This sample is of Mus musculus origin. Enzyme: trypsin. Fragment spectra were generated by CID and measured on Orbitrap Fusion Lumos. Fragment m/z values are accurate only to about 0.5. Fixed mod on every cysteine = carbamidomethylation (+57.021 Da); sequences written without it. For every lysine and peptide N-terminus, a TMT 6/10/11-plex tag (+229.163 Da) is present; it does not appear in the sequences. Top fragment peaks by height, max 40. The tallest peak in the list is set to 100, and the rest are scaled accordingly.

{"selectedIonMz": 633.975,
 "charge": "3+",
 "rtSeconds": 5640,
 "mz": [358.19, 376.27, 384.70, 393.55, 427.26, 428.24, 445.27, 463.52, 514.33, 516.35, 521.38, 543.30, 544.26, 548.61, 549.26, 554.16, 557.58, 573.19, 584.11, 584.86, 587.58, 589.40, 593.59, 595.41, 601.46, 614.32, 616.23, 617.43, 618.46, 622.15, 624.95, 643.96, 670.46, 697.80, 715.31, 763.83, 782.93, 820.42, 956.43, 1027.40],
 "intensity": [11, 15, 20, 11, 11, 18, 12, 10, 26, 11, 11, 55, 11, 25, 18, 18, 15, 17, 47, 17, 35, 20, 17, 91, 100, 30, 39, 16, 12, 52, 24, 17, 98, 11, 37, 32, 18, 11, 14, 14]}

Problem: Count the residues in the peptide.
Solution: The peptide has 14 residues.

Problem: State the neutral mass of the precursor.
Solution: Subtract 1.00728 from the m/z and multiply the result by 3: 1898.903 Da.

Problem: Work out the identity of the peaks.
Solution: 358.19 y1-H2O or y4(2+); 376.27 y1; 445.27 y2-H3PO4; 514.33 b8(2+); 516.35 y3-H3PO4; 543.30 y2; 544.26 y2 13C; 554.16 b3; 587.58 y9(2+); 593.59 b10(2+); 601.46 parent-H3PO4(3+); 614.32 y3; 624.95 y11-H3PO4(2+); 643.96 b11(2+); 670.46 b12-H2O(2+); 715.31 y4; 956.43 b7; 1027.40 b8

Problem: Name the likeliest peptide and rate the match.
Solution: NPLGDDDASATAS[Phospho]K - high, 98%